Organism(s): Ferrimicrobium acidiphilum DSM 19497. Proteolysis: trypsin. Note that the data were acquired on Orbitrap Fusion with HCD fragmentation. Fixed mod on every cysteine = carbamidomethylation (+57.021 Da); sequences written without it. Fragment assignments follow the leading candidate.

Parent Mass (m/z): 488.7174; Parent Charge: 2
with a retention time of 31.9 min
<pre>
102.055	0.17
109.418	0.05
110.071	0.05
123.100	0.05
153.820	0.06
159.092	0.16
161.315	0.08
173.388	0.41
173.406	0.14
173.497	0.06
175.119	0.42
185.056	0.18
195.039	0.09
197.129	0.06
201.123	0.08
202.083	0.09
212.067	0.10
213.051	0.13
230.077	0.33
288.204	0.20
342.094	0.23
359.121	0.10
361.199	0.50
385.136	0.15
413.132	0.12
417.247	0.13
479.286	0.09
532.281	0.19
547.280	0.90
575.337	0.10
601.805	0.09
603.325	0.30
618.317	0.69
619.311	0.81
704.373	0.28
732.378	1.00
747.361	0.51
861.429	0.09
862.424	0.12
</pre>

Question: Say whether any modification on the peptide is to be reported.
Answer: The answer is no.

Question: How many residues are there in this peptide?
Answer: 7 residues in total.

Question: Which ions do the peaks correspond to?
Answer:
547.280 y3
618.317 y4
747.361 y5
361.199 y2
175.119 y1
230.077 b2
342.094 b3-NH3
102.055 E immonium
159.092 W immonium
213.051 b2-NH3
413.132 b4-NH3
359.121 b3
212.067 b2-H2O
202.083 a2

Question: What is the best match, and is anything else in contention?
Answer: DNEAWWR, 99%

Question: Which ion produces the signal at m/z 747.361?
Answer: m/z 747.361, ion y5, the last 5 residues (EAWWR), charge 1+.

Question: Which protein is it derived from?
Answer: dTDP-glucose 4,6-dehydratase (rffG1, A0A0D8FY04), residues 313 to 319.

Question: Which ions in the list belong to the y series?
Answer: y1, y2, y3, y4 and y5.